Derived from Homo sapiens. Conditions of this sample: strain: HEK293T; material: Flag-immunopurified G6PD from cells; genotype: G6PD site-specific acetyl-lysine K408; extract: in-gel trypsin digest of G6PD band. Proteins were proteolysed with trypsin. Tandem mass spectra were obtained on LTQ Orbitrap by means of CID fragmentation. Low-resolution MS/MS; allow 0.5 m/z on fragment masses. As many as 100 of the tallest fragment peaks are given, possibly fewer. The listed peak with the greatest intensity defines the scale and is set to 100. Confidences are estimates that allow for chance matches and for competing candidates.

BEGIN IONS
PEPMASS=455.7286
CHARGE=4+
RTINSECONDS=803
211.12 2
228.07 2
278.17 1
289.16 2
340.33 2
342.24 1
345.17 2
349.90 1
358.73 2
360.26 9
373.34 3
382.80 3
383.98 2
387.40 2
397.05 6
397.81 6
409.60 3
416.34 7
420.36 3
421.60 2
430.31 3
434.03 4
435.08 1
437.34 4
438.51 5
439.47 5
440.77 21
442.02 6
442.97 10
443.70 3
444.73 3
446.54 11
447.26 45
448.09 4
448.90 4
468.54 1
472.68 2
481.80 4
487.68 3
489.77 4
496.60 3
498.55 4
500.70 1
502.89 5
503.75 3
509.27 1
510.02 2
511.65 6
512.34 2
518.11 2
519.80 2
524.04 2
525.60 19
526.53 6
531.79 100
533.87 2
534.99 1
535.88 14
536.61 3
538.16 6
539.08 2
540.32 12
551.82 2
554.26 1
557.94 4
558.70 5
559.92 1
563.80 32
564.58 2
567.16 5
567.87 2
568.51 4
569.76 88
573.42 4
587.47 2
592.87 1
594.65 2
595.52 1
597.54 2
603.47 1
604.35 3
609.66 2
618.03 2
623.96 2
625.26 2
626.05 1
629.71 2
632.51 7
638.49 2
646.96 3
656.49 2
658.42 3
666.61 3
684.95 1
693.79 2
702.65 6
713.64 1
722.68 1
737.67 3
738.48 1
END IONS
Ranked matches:
#1 LNSH[+57.0215]MNALHLGSQANR (0.40)
#2 LNSHM[+57.0215]NALHLGSQANR (0.20)
#3 [+57.0215]-LNSHMNALHLGSQANR (0.05)
What each peak is for the first candidate: y2 +NR at 289.16, y3 +A at 360.26, y14³⁺ at 531.79, y15³⁺ +N at 569.76, b2 +LN at 228.07, y10-NH3²⁺ or y14-H2O³⁺ at 525.60